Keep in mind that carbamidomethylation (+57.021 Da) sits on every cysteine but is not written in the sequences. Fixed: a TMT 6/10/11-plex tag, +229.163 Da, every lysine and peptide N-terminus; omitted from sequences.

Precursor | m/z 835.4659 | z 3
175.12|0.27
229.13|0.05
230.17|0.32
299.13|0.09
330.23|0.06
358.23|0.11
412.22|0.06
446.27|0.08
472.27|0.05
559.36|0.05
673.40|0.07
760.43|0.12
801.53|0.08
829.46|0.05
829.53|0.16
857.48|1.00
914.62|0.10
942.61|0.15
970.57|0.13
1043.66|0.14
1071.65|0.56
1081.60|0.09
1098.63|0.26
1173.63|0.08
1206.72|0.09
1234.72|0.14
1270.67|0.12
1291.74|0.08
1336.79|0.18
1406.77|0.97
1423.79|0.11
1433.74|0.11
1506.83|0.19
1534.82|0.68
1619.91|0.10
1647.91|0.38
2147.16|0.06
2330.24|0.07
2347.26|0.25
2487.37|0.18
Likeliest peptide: QNKLEYGDQLPSNLSIAR
Match confidence: near certain
Close rivals: none
Mods: only the fixed ones
Chemical formula: C104[13C]8H184N28[15N]2O34
Calculated mass: 2503.3800 Da
Share of listed intensity explained: 89%
Bonds covered: 15 of 17
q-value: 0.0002
Order not fixed by the main ion series: S15-A17
Fragment assignments:
* 175.12 = y1+
* 229.13 = y2-NH3+
* 230.17 = whole tag
* 299.13 = internal PSN
* 330.23 = a1+
* 358.23 = b1+
* 412.22 = internal LPSN
* 446.27 = y4+
* 472.27 = b2+
* 559.36 = y5+
* 673.40 = y6+
* 760.43 = y7+
* 801.53 = a3+
* 829.46 = parent-H2O+++
* 829.53 = b3+
* 857.48 = y8+
* 914.62 = a4+
* 942.61 = b4+
* 970.57 = y9+
* 1043.66 = a5+
* 1071.65 = b5+
* 1081.60 = y10-NH3+
* 1098.63 = y10+
* 1206.72 = a6+
* 1234.72 = b6+
* 1270.67 = y12+
* 1291.74 = b7+
* 1406.77 = b8+
* 1433.74 = y13+
* 1506.83 = a9+
* 1534.82 = b9+
* 1619.91 = a10+
* 1647.91 = b10+
* 2147.16 = y17+

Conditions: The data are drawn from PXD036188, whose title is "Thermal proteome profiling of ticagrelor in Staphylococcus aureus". The sample derives from Staphylococcus aureus. Two-dimensional thermal proteome profiling (temperature and ticagrelor concentration) was used to find proteins whose stability or abundance changes when Staphylococcus aureus lysate or live cells are exposed to the antiplatelet drug ticagrelor. This was part of a study of drug combinations in Gram-positive bacteria, where ticagrelor synergised with cationic antibiotics. Experimental condition: tmt mix: ticagrelor doses and temperatures (2D thermal proteome profiling). The protease here was trypsin. These spectra were measured on Q Exactive.